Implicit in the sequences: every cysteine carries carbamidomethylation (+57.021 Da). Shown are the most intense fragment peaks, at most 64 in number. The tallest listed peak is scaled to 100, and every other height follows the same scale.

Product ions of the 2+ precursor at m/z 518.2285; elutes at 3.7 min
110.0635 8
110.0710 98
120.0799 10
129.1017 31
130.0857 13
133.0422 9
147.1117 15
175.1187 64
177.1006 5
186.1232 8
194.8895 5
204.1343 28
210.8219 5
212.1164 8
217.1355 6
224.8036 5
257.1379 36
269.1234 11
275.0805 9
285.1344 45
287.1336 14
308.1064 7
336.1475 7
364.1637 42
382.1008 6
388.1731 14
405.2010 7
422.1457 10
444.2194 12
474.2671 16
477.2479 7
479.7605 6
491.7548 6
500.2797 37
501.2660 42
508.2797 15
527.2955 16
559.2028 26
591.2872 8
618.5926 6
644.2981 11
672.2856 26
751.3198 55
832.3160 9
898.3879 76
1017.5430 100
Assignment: HFCNLCGK
Conf.: 0.99
Chemical formula: C43H66N14O12S2
Monoisotopic mass: 1034.4426 Da
Error: -0.2 ppm
Matched intensity: 58%
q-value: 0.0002
Measured neutral mass: 1034.442 Da
Residues whose order the peaks leave open: none
Interpreted peaks: 110.0710 -> imm(H), 898.3879 -> y7, 751.3198 -> y6, 285.1344 -> b2, 364.1637 -> y3, 257.1379 -> a2, 129.1017 -> y1-H2O, 204.1343 -> y2, 559.2028 -> b4, 672.2856 -> b5, 147.1117 -> y1, 130.0857 -> y1-NH3, 644.2981 -> a5, 422.1457 -> internal FCN, 120.0799 -> imm(F), 133.0422 -> imm(C(cam)), 832.3160 -> b6, 275.0805 -> internal CN, 186.1232 -> y2-H2O, 591.2872 -> y5, 477.2479 -> y4, 308.1064 -> internal FC

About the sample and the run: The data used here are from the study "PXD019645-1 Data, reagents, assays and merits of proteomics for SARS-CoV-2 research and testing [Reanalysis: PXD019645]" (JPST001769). Protease for the digest: trypsin. For these measurements the instrument was Orbitrap Fusion Lumos.